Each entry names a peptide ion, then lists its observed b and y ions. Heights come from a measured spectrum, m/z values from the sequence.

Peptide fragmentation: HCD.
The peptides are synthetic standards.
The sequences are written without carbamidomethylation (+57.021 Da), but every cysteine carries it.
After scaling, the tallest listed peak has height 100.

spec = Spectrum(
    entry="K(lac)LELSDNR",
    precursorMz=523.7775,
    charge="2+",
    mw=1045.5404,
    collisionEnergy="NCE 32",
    ions=[(175.119, 7, "y1"), (246.114, 1, "y4^2+"), (289.162, 41, "y2"), (302.656, 1, "y5^2+"), (314.207, 30, "b2"), (404.189, 6, "y3"), (443.250, 29, "b3"), (491.221, 25, "y4"), (556.334, 2, "b4"), (604.305, 39, "y5"), (643.366, 1, "b5"), (733.348, 100, "y6"), (758.393, 1, "b6"), (846.432, 30, "y7")]
)

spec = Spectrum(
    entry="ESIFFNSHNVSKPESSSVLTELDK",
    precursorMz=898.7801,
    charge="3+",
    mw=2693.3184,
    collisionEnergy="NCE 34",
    ions=[(147.113, 41, "y1"), (217.082, 49, "b2"), (262.140, 36, "y2"), (330.166, 32, "b3"), (375.224, 28, "y3"), (477.234, 11, "b4"), (605.314, 39, "y5"), (652.833, 24, "y12^2+"), (718.398, 34, "y6"), (738.346, 9, "b6"), (904.499, 13, "y8"), (935.481, 9, "y17^2+"), (991.531, 14, "y9"), (1036.019, 17, "y19^2+"), (1076.480, 9, "b9"), (1078.563, 34, "y10"), (1109.553, 16, "y20^2+"), (1175.548, 17, "b10"), (1183.087, 15, "y21^2+"), (1207.605, 23, "y11"), (1304.658, 100, "y12"), (1519.785, 11, "y14")]
)

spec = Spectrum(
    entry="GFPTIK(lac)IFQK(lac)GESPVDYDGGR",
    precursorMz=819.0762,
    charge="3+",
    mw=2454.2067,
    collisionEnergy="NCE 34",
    ions=[(175.119, 100, "y1"), (205.097, 6, "b2"), (232.140, 27, "y2"), (289.162, 19, "y3"), (439.704, 12, "y8^2+"), (567.252, 19, "y5"), (682.279, 10, "y6"), (878.400, 21, "y8"), (965.432, 15, "y9"), (1151.496, 13, "y11")]
)